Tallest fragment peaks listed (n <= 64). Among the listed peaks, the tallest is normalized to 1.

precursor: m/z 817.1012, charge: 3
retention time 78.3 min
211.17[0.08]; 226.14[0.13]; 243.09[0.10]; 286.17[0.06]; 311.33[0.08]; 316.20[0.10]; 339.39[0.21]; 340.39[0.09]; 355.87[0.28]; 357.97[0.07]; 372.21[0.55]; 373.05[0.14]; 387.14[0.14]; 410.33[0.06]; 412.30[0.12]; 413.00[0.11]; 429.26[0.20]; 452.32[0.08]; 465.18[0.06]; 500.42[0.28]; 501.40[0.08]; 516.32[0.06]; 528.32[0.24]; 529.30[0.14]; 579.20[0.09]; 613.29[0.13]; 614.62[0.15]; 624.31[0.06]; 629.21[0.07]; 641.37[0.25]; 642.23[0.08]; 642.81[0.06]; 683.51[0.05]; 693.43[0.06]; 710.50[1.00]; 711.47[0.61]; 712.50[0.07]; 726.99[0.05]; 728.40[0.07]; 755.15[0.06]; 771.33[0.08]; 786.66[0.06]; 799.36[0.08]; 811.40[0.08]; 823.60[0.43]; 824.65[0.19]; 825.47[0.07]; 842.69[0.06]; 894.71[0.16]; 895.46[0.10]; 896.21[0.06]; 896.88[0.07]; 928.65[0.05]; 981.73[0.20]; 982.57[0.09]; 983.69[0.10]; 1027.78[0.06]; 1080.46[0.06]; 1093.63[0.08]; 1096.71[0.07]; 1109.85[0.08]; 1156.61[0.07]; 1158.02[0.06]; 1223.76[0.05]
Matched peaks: y4 372.21; y5 +K 500.42; y7 +PL 710.50; y7(2+) 355.87; y8 +L 823.60; y9 +A 894.71; y10 +S 981.73; y11 +Q 1109.85; b2 +NQ 243.09; b4 +DA 429.26; b5 +V 528.32; b6 +I 641.37; b7 +S 728.40; b11 1156.61; b12(2+) +A 614.62; y7-17 693.43; y18-18(2+) 896.21; b2-17 226.14; b6-17 624.31; y8(2+) or b4-17 412.30; precursor-18(3+) 811.40; y4 iso1 373.05; y5 iso1 501.40; b6 iso1 642.23; y8 iso1 824.65; y10 iso1 982.57
Putative peptide: NQDAVISIADEALQSALPLKPGAQ
Match confidence: very strong
Mods: none; Chemical formula: C106H177N29O37; Calculated mass: 2448.2860 Da; Precursor error: -1.7 ppm; Matched intensity: 59%; Cleavages seen: 14 of 23; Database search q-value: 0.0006; Peptide ends: one end was not made by the enzyme; Order not shown by the fragments: N1-Q2, D3-A4, I8-E11, P18-L19, P21-Q24

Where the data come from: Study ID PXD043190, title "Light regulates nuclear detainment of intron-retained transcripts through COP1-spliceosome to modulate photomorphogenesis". Species sampled: Arabidopsis thaliana. Sample details: genotype: DCS4 overexpression (Flag tag); treatment: immunoprecipitation bait DCS4 (Flag tag). Peptides were produced with trypsin as the protease. The instrument was Orbitrap Fusion, and the fragmentation method was HCD. The fragment scans are low resolution (about ±0.5 m/z).